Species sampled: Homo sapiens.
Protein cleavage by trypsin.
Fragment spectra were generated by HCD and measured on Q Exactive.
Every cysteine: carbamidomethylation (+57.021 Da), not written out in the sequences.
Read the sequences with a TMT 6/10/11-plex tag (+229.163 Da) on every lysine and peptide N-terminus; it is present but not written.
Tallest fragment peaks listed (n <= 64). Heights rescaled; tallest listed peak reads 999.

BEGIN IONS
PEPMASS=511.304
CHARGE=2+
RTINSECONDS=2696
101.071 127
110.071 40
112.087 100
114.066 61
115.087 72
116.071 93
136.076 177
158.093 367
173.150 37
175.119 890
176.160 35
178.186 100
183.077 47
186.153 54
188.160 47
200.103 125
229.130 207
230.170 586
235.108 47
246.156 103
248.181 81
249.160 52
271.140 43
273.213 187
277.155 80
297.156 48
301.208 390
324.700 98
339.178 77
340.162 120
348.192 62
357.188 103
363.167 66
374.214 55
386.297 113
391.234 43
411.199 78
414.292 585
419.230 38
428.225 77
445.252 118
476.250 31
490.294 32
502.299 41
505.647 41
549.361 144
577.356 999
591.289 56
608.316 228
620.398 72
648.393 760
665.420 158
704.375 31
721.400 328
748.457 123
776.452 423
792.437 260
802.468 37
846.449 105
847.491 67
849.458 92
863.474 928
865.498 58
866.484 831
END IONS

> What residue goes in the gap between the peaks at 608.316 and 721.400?
The peaks are 113.084 apart, matching leucine or isoleucine (L/I) with residue mass 113.084.

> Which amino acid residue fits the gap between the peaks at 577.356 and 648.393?
Peak-to-peak difference 71.037; matches alanine (A), residue mass 71.037.

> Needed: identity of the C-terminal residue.
Residue: arginine (R).

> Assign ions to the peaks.
y1+ at 175.119, y2+ at 246.156, y3+ at 374.214, y4+ at 445.252, y5+ at 608.316, y6+ at 721.400, b1+ at 301.208, b2+ at 414.292, b3+ at 577.356, b4+ at 648.393, b5+ at 776.452, b6+ at 847.491, y1-NH3+ at 158.093, y2-NH3+ at 229.130, y3-NH3+ at 357.188, y4-NH3+ at 428.225, y5-NH3+ at 591.289, y6-NH3+ at 704.375, a1+ at 273.213, a2+ at 386.297, a3+ at 549.361, a4+ at 620.398, a5+ at 748.457, p-H2O++ at 502.299, internal AQ at 200.103, internal YA at 235.108, internal LY-CO at 249.160, internal AQA at 271.140, internal LY at 277.155, internal LYA at 348.192, internal YAQ at 363.167, internal LYAQ at 476.250, Q immonium at 101.071, R-NH3 immonium at 112.087, Y immonium at 136.076, tag ion at 230.170

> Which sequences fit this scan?
ALYAQAR - confident, 99%

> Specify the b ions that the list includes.
b1, b2, b3, b4, b5 and b6.